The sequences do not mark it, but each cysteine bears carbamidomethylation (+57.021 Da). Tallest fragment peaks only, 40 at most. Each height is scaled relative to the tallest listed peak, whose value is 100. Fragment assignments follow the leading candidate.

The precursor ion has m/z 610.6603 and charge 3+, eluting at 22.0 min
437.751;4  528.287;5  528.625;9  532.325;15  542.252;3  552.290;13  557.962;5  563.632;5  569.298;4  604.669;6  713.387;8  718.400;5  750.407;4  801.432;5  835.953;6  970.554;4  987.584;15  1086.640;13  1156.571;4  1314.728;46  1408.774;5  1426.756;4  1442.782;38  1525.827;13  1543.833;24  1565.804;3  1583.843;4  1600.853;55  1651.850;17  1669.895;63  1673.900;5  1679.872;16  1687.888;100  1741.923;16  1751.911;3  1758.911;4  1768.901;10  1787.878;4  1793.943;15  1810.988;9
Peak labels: y4 = 532.325 | y7++ +RGE = 437.751 | y8 +L = 987.584 | y9 +V = 1086.640 | y11 +NN = 1314.728 | y12 +Q = 1442.782 | y13 +T = 1543.833 | y14 +G = 1600.853 | y15 +S = 1687.888 | y16 +A = 1758.911 | y8-NH3 = 970.554 | y12-NH3++ = 713.387 | y13-H2O = 1525.827 | y14-NH3 = 1583.843 | y15-H2O = 1669.895
Leading candidate: AASGTQNNVLRGEPFIR
Conf.: 0.99
Mods: none
Formula: C78H128N26O25
Monoisotopic mass: 1828.9544 Da
Error: +2.6 ppm
Explained intensity: 70%
Backbone bonds with an ion: 10 of 16
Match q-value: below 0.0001
From protein: Complement component C7 (C7, P10643)
Protein positions: 362-378
Species: Homo sapiens
Neutral mass: 1828.959 Da
Order not shown by the fragments: R11-E13, P14-R17

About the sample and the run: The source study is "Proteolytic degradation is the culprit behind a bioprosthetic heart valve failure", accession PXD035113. Organism(s): Homo sapiens. The digesting enzyme was trypsin. Mass spectrometer: maXis.